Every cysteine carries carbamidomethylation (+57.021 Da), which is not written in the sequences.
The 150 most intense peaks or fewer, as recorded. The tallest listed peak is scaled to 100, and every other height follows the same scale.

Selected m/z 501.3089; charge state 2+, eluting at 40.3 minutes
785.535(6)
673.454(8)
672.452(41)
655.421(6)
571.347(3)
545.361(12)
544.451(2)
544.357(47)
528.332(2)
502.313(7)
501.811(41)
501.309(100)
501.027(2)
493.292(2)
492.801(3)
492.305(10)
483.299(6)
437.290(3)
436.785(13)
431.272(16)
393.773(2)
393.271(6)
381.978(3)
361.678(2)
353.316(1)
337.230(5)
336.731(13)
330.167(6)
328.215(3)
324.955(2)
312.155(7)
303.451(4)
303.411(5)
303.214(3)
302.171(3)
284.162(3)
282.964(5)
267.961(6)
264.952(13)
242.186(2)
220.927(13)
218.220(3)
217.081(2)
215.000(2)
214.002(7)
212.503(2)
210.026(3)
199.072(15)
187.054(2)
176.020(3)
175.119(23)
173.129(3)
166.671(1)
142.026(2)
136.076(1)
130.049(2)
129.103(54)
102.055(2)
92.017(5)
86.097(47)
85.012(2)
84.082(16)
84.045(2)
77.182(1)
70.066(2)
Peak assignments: 175.12 y(1); 303.21 y(2); 431.27 y(3); 544.36 y(4); 672.45 y(5); 336.73 y(5) 2+; 785.54 y(6); 393.27 y(6) 2+; 436.79 y(7) 2+; 130.05 b(1); 217.08 b(2); 330.17 b(3); 571.35 b(5); 655.42 y(5)-NH3; 328.22 y(5)-NH3 2+; 199.07 b(2)-H2O; 312.16 b(3)-H2O; 102.06 a(1); 302.17 a(3); 492.31 precursor-H2O 2+; 501.31 precursor 2+; 242.19 internal LK; 84.05 imm Q-NH3; 84.08 imm K-NH3; 86.10 imm L/I; 337.23 y(5) 2+ isotope; 393.77 y(6) 2+ isotope; 437.29 y(7) 2+ isotope; 501.81 precursor 2+ isotope; 502.31 precursor 2+ 2nd isotope; 545.36 y(4) isotope; 673.45 y(5) isotope
Peptide candidates:
  (+42.01)-SSLKLQKR 99%
Modified residues: acetylation on the N-terminus
Chemical formula: C43H80N14O13
Calculated mass: 1000.6029 Da
Cleavages seen: 7 of 7
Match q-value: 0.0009
From protein: Ribosomal protein L19 (Dvir\GJ22263, B4LL16)
Residues: 2-9
Neutral mass: 1000.603 Da
Residues whose order the peaks leave open: none

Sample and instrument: Sample: Drosophila virilis. The sample: treatment: FLAG-only control pull-down; extract: anti-FLAG affinity purification, on-bead tryptic digest. The enzyme used for digestion was trypsin. Note that the data were acquired on Q Exactive HF with HCD fragmentation.